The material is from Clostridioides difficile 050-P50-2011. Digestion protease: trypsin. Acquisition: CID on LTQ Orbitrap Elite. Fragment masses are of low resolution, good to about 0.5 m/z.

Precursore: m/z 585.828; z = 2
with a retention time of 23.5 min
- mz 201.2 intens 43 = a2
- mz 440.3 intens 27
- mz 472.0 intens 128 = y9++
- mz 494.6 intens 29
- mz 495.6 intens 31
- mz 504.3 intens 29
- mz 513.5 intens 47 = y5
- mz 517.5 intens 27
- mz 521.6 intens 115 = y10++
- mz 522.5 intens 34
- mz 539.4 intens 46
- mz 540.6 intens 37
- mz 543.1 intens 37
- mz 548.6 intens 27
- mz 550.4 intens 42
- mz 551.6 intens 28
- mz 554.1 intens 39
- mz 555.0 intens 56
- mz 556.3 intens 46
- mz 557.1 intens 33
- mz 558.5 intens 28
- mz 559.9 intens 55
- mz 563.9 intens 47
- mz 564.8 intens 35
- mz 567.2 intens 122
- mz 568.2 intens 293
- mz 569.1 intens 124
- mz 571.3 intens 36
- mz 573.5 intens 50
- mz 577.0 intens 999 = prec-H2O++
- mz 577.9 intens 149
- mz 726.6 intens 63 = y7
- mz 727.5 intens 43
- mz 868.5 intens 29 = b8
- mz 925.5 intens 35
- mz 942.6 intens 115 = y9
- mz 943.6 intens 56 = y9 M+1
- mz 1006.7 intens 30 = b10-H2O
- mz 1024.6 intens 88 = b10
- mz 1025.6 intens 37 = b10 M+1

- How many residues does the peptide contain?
  It has 11 residues.

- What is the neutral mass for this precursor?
  The value is 1169.641 Da, the product of (m/z − 1.00728) and 2.

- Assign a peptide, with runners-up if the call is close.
  EVSEGRPIGVK
Estimated confidence: 99%